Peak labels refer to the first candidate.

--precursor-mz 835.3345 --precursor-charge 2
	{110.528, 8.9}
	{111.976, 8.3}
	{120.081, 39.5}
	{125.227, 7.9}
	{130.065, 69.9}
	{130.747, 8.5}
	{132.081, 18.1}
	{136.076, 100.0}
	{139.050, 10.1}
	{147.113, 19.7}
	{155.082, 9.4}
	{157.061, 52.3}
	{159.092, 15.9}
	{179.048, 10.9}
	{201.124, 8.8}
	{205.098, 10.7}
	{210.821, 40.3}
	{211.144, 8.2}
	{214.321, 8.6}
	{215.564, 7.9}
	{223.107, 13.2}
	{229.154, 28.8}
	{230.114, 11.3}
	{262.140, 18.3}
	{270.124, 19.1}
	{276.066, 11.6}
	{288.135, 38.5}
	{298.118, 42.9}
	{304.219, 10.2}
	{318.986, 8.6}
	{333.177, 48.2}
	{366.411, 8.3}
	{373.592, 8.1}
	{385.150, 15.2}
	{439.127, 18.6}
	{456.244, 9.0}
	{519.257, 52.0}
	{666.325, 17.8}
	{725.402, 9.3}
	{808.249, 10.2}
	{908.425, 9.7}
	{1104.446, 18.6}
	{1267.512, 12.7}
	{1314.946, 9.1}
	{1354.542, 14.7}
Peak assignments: 147.11 y1 | 262.14 y2 | 333.18 y3 | 519.26 y4 | 666.33 y5 | 1104.45 y8 | 1267.51 y9 | 1354.54 y10 | 298.12 b2-H2O | 385.15 b3-H2O | 288.14 a2 | 276.07 int. C[+57.0215]D | 439.13 int. YC[+57.0215]D | 120.08 Imm-F | 136.08 Imm-Y | 159.09 Imm-W
ID: EWSYC[+57.0215]DYFWADK (prob. 99%)
Elemental formula: C79H96N16O23S; Calculated mass: 1668.6555 Da; Share of listed intensity explained: 52%; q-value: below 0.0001; Protein match: Growth arrest-specific protein 7 (GAS7, O60861); Position in protein: 197-208; Protein's organism: Homo sapiens; Observed mass: 1668.654 Da; Cleavage: one end was not made by the enzyme; Residues the ladder does not order: E1-W2, C5-Y7

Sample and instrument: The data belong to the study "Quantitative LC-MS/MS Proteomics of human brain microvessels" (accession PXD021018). Species sampled: Homo sapiens. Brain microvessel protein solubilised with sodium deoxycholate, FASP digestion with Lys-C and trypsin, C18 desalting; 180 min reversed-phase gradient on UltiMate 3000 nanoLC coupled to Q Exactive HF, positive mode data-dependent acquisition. Conditions of this sample: material: brain microvessels; extract: tryptic peptides (FASP). Proteolysis: trypsin. Measured on Q Exactive HF (HCD).